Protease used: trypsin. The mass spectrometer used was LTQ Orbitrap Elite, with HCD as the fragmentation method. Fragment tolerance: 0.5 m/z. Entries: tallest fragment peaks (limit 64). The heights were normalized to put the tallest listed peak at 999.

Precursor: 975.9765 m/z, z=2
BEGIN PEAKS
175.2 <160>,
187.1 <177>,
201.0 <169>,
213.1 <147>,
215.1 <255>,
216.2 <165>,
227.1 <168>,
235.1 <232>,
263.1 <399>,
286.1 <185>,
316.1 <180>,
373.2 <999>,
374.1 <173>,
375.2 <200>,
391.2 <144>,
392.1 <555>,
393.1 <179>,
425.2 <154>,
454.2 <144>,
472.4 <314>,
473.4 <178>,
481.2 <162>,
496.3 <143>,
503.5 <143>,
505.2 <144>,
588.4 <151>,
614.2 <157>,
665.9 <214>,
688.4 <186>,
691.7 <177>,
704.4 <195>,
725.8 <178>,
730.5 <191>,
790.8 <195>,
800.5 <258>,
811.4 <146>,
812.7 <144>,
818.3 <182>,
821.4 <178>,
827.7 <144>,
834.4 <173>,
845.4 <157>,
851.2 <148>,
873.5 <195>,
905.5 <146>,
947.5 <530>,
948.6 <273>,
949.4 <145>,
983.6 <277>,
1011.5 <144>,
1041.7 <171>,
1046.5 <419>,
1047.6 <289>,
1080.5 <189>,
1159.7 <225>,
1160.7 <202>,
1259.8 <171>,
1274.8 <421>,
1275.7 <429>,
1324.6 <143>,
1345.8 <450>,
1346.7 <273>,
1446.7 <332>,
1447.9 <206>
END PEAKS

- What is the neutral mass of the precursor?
  In daltons, 1949.938, from (m/z − 1.00728) × 2.

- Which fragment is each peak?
  y(3) 373.2, b(3) 392.1, y(8) 947.5, y(12) 1345.8, y(11) 1274.8, y(9) 1046.5, b(2) 263.1, y(13) 1446.7, y(4) 472.4, y(9) isotope 1047.6, y(8) isotope 948.6, y(12) isotope 1346.7, y(7)-H2O 800.5, a(2) 235.1, y(10) 1159.7, y(13) isotope 1447.9, y(10) isotope 1160.7, y(6) 704.4, y(7) 818.3, b(3) isotope 393.1, y(1) 175.2, b(8) 905.5, y(4)-H2O 454.2, b(4) 505.2

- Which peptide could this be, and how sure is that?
  FDEITADLVENTMVPTR, 99%

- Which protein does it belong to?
  Chaperone protein DnaK (dnaK, B8I305, Ruminiclostridium cellulolyticum), residues 276 to 292.

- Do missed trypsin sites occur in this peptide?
  None present.

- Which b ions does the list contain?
  b2, b3, b4 and b8.